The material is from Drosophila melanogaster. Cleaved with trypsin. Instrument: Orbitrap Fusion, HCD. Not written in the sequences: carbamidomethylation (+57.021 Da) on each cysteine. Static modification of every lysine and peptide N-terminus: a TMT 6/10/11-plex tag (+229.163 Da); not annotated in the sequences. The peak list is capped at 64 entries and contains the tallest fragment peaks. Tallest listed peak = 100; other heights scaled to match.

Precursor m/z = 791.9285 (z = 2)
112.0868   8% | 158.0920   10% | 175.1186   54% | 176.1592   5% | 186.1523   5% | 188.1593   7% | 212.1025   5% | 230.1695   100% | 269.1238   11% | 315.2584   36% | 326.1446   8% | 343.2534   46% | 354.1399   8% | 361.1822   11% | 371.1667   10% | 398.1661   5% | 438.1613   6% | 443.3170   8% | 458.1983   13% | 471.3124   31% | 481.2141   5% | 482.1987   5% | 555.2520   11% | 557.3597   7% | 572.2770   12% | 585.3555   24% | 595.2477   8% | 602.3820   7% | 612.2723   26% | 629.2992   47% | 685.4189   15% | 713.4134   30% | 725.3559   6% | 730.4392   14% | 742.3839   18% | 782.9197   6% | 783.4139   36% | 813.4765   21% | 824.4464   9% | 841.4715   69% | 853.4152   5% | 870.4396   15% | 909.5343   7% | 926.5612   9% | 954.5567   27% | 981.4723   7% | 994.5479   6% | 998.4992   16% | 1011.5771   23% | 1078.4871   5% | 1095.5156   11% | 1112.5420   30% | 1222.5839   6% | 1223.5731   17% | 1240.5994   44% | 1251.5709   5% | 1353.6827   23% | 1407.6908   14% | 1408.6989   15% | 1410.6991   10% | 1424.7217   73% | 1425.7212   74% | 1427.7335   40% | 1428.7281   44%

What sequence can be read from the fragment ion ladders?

The precursor has m/z 791.9285 and charge 2+, which gives a neutral mass of 1581.842 Da.

The y ladder begins at 19.018 (water plus a proton) and is read from the C-terminus:
y1 175.1186: +156.1008 = R
y? 361.1822: +186.0636 = a gap consistent with W, or A + D, or E + G
y? 572.2770: +211.0948 = a gap consistent with N + P
y? 629.2992: +57.0222 = G
y? 742.3839: +113.0847 = L/I
y? 870.4396: +128.0557 = Q
y? 998.4992: +128.0596 = Q
y? 1112.5420: +114.0428 = N
y? 1240.5994: +128.0574 = Q
Gap between the last y ion and the whole peptide (MH+): 342.25 = L/I with the terminal +229.16

b series, read from the N-terminus, starting from a proton (1.007):
b1 343.2534: +342.2461 = L/I with the terminal +229.16
b2 471.3124: +128.0590 = Q
b3 585.3555: +114.0431 = N
b4 713.4134: +128.0579 = Q
b5 841.4715: +128.0581 = Q
b6 954.5567: +113.0852 = L/I
b7 1011.5771: +57.0204 = G

What the steps support is LQNQQLG[gap 211.0948][gap 186.0636]R; they leave the rest open. Mass does not tell L from I, so L stands for either.

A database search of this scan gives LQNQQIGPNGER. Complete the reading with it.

Gap 211.0948 -> PN (211.096)
Gap 186.0636 -> GE (186.064)
The peptide's calculated mass is 1581.843 Da.

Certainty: 99%
Annotation:
| m/z | ion |
|---|---|
| 112.09 | immonium R-17 |
| 158.09 | y1-17 |
| 175.12 | y1 |
| 212.10 | internal-PN |
| 230.17 | cleaved tag |
| 269.12 | internal-GPN |
| 315.26 | a1 |
| 326.14 | internal-GPNG |
| 343.25 | b1 |
| 361.18 | y3 |
| 371.17 | internal-QNQ |
| 398.17 | internal-PNGE |
| 443.32 | a2 |
| 458.20 | y4-17 |
| 471.31 | b2 |
| 555.25 | y5-17 |
| 557.36 | a3 |
| 572.28 | y5 |
| 585.36 | b3 |
| 612.27 | y6-17 |
| 629.30 | y6 |
| 685.42 | a4 |
| 713.41 | b4 |
| 725.36 | y7-17 |
| 742.38 | y7 |
| 782.92 | precursor-18^2 |
| 783.41 | precursor-17^2 |
| 813.48 | a5 |
| 824.45 | b5-17 |
| 841.47 | b5 |
| 853.42 | y8-17 |
| 870.44 | y8 |
| 926.56 | a6 |
| 954.56 | b6 |
| 981.47 | y9-17 |
| 994.55 | b7-17 |
| 998.50 | y9 |
| 1011.58 | b7 |
| 1095.52 | y10-17 |
| 1112.54 | y10 |
| 1222.58 | y11-18 |
| 1223.57 | y11-17 |
| 1240.60 | y11 |